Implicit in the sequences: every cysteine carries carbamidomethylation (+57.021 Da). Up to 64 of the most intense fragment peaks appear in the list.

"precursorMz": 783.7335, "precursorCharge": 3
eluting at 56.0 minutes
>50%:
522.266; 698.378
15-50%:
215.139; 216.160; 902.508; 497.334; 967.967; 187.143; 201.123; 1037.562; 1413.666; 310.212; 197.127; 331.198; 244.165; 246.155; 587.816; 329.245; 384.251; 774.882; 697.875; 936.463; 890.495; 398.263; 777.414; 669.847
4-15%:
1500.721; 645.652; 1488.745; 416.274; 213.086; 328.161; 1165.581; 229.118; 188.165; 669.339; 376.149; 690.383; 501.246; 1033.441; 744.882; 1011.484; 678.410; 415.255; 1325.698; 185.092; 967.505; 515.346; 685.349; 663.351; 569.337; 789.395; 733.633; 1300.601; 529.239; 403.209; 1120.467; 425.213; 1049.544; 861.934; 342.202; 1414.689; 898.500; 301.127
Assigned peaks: 187.14 a2, 197.13 b2-H2O, 215.14 b2, 310.21 b3-H2O, 328.16 y3, 376.15 PDY internal, 403.21 PPHA internal, 415.26 b4, 425.21 y4, 522.27 y5, 663.35 y14²⁺, 744.88 y15²⁺, 861.93 y17²⁺, 902.51 y9, 967.97 y19²⁺, 1011.48 y20²⁺, 1325.70 y14, 1488.75 y15
Call: LTISPDYAYGATGHPGIIPPHAT
P(correct): 90%
Chemical formula: C108H161N27O32
Bond coverage: 10 of 22
Neutral mass: 2348.179 Da
Order taken from the database: L1-T2, P5-D6, Y7-A8, G10-H14, P15-I18, H21-T23

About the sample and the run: The sample was sourced from Homo sapiens. Sample details: strain: HCA2-hTert; material: primary fibroblasts; genotype: ATG7 knockout; treatment: heavy SILAC labeling (13C6 Arg, 13C6 Lys); time: 2 days of labeling; medium: SILAC MEM with 15% dialyzed FBS; setting: confluent quiescent culture. The spectra were recorded with HCD fragmentation.